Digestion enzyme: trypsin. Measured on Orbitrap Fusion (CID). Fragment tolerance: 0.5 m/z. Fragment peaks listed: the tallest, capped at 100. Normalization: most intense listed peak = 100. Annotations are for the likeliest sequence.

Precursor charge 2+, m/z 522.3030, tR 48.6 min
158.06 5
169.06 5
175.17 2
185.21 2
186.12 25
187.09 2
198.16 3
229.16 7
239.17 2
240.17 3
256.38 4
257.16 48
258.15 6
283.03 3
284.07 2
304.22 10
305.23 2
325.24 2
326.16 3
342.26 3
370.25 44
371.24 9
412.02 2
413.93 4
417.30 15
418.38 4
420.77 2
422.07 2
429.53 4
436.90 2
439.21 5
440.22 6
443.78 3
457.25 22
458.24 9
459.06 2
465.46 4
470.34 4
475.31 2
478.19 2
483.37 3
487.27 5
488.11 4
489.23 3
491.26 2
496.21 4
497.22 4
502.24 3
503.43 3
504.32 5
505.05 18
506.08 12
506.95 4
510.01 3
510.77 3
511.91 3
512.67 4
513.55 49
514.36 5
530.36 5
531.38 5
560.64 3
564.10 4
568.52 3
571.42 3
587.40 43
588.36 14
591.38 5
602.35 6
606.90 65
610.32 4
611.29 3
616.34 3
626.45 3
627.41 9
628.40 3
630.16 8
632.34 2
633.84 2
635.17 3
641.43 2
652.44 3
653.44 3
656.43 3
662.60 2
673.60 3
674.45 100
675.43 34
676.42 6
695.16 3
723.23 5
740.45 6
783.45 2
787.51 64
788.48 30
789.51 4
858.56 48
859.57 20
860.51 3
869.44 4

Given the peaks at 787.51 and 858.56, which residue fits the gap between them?
A gap of 71.05 fits alanine (A), residue mass 71.04.

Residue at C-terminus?
R (arginine).

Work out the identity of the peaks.
169.06: b2-NH3 | 175.17: y1 | 186.12: b2 | 229.16: a3 | 239.17: b3-H2O | 240.17: b3-NH3 | 257.16: b3 | 304.22: y2 | 342.26: a4 | 370.25: b4 | 371.24: b4 iso1 | 417.30: y3 | 418.38: y3 iso1 | 440.22: b5-NH3 | 457.25: b5 | 458.24: b5 iso1 | 513.55: precursor-H2O++ | 530.36: y4 | 587.40: y5 | 588.36: y5 iso1 | 610.32: b7-NH3 | 627.41: b7 | 628.40: b7 iso1 | 656.43: y6-H2O | 674.45: y6 | 675.43: y6 iso1 | 740.45: b8 | 787.51: y7 | 788.48: y7 iso1 | 858.56: y8 | 859.57: y8 iso1 | 869.44: b9

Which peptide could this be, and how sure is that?
- NAALSGLIER, 0.99

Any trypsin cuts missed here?
It has none.

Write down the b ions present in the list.
b2, b3, b4, b5, b7, b8 and b9.

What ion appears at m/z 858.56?
Ion: y8. m/z: 858.56. Corresponds to the last 8 residues (ALSGLIER), charge 1+.